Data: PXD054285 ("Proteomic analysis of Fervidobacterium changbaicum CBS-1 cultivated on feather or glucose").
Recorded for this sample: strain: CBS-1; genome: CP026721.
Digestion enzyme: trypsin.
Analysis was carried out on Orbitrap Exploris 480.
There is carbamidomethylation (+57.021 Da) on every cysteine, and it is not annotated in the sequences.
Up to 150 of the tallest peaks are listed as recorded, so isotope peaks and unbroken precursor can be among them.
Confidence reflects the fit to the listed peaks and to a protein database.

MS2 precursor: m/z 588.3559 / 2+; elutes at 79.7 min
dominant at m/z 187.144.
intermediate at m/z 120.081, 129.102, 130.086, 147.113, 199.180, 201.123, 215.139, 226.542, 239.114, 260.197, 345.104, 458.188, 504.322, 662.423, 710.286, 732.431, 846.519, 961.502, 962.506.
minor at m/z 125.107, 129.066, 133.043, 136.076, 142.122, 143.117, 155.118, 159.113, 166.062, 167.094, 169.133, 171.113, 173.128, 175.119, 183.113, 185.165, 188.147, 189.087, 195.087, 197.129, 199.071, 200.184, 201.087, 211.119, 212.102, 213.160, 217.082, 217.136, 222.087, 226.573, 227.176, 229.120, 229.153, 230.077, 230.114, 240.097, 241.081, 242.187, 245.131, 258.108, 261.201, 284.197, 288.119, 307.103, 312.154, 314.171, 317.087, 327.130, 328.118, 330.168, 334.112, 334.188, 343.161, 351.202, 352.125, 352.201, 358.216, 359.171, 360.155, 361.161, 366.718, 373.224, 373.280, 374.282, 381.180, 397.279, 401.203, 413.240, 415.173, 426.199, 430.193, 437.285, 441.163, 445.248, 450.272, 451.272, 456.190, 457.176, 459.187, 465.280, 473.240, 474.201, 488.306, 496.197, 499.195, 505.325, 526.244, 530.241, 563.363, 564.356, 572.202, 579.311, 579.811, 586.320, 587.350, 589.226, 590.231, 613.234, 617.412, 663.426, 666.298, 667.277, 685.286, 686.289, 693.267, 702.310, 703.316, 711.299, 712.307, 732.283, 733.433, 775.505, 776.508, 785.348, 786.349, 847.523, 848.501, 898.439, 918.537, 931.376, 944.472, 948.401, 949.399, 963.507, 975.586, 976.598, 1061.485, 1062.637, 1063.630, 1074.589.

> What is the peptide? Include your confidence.
1) LSEAIVIVGFK, probability 0.99

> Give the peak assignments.
y1 147.113, y3 351.202, y4 450.272, y6 662.423, y7 775.505, y9 975.586, b2 201.123, b3 330.168, b4 401.203, y1-H2O 129.102, y1-NH3 130.086, b2-H2O 183.113, b3-H2O 312.154, a2 173.128, int. AIV 284.197, int. SEA 288.119, int. EAI 314.171, int. AIVI 397.279, int. EAIV 413.240, imm. F 120.081, y4 isotope 451.272, y6 isotope 663.426, y7 isotope 776.508, y9 isotope 976.598

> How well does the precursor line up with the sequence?
The calculated m/z equals 588.3554; accordingly, the error equals +0.9 ppm.

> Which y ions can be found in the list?
y1, y3, y4, y6, y7 and y9.

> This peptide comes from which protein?
HDOD domain-containing protein (CBS1_09145, A0ABX5QUP1), residues 68 to 78.